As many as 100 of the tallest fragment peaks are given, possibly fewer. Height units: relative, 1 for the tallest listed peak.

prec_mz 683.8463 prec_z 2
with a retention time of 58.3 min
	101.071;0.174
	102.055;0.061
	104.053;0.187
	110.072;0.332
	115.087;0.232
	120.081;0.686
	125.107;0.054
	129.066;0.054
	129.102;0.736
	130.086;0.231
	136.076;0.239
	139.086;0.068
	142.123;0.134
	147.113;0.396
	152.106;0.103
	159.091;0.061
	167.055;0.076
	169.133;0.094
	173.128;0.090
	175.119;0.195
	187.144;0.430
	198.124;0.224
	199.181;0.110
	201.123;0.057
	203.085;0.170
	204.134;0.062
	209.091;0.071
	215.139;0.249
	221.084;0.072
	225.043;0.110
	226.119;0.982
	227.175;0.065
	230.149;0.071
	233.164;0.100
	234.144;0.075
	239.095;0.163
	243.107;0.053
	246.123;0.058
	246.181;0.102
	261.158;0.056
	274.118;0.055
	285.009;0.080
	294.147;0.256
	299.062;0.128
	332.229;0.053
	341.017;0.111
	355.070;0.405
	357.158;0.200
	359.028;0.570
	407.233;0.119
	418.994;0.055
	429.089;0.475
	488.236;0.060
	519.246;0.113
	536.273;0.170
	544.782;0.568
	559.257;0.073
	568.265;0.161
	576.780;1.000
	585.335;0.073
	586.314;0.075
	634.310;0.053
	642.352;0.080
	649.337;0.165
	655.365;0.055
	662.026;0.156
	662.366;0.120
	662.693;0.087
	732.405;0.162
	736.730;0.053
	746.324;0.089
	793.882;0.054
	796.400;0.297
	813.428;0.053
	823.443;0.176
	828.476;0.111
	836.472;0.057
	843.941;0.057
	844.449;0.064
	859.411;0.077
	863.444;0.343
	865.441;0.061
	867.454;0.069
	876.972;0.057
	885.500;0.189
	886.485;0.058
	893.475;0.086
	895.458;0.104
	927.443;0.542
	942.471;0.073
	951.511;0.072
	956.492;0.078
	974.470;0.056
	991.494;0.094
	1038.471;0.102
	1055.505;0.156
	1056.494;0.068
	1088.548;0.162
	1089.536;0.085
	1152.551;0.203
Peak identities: 147.113 [y1], 294.147 [y2], 407.233 [y3], 649.337 [y5], 796.400 [y6], 927.443 [y7], 1055.505 [y8], 1152.551 [y9], 576.780 [y9 2+], 215.139 [b2], 129.102 [y1-H2O], 130.086 [y1-NH3], 230.149 [y2-CH4SO], 585.335 [y5-CH4SO], 732.405 [y6-CH4SO], 863.444 [y7-CH4SO], 1038.471 [y8-NH3], 1088.548 [y9-CH4SO], 544.782 [y9-CH4SO 2+], 568.265 [y9-NH3 2+], 187.144 [a2], 357.158 [int. PQM], 746.324 [int. PQMFNQ], 101.071 [imm(Q)], 104.053 [imm(M)], 120.081 [imm(F)]
Rank 1: LTPQMFNQLM[+15.9949]K, confident, 99%
Intensity explained: 46%; Cleavages seen: 8 of 10; Protein: Eukaryotic translation initiation factor 4 gamma 3 (Eif4g3, Q80XI3); Taxon: Mus musculus; Neutral mass: 1365.678 Da; Residues the ladder does not order: L1-T2, N7-Q8

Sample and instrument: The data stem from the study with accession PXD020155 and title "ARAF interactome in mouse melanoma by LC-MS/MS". Taxon: Mus musculus. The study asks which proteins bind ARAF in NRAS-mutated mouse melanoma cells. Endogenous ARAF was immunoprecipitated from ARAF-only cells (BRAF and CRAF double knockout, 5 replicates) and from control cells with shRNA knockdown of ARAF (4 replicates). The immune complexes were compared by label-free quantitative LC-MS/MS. Sample details: strain: NRAS-mutated mouse melanoma cells; material: cultured melanoma cells; medium: HAM F-12 with 10% fetal bovine serum; extract: anti-ARAF immunoprecipitation, on-bead tryptic digest. Peptides were produced with trypsin as the protease. Setup: Q Exactive HF-X, HCD.